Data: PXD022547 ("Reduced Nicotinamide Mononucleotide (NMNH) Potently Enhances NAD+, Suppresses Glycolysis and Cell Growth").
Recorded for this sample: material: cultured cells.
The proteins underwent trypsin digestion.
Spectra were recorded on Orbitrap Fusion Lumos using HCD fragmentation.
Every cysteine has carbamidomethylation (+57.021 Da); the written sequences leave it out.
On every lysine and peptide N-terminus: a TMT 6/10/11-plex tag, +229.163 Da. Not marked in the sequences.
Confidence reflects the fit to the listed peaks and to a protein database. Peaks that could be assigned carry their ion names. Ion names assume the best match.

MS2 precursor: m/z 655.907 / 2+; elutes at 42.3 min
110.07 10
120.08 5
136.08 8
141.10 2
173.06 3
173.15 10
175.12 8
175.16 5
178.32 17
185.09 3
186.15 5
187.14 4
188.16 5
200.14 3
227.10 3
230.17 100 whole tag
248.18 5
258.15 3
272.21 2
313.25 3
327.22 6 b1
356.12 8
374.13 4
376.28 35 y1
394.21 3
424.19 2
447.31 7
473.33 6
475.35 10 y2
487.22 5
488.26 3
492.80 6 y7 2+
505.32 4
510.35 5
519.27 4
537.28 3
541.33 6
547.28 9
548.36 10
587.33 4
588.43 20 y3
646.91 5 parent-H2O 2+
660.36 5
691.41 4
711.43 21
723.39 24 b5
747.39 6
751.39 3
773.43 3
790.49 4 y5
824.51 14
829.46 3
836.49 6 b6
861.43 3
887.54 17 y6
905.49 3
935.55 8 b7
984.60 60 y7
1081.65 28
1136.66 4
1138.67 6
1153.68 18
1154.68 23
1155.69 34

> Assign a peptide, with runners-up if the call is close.
PPPSDIVK, probability 0.99

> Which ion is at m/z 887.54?
mz=887.54; ion=y6; description=the last 6 residues (PSDIVK), charge 1+

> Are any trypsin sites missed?
No.